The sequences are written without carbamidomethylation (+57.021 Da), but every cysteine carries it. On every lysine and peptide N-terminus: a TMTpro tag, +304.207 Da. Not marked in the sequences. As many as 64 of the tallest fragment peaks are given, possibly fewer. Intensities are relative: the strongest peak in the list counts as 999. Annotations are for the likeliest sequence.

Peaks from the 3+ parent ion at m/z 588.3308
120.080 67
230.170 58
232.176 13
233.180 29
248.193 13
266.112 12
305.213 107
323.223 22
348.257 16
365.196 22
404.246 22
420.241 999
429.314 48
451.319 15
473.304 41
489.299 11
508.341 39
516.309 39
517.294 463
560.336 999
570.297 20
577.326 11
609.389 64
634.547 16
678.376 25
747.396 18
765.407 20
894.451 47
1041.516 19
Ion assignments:
- 451.319: y1+
- 508.341: y2+
- 609.389: y3+
- 577.326: b4+
- 678.376: b5+
- 765.407: b6+
- 894.451: b7+
- 1041.516: b8+
- 747.396: b6-H2O+
- 348.257: a1+
- 120.080: immonium F
- 305.213: whole tag
Putative peptide: ASGGTSEFITGK, good
Elemental formula: C65[13C]14H129N15[15N]4O25
Error: -3.0 ppm
Backbone bonds with an ion: 8 of 11
Protein: von Willebrand factor A domain-containing protein 5A (VWA5A, O00534)
Order taken from the database: A1-G4

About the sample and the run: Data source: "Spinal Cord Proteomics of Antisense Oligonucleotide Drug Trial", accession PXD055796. Species: Homo sapiens. Sample details: run type: fraction series; material: spinal cord tissue; extract: high-pH reversed-phase peptide fraction; fraction: 86. The proteins had been digested by trypsin. Instrument = Orbitrap Astral; fragmentation = HCD.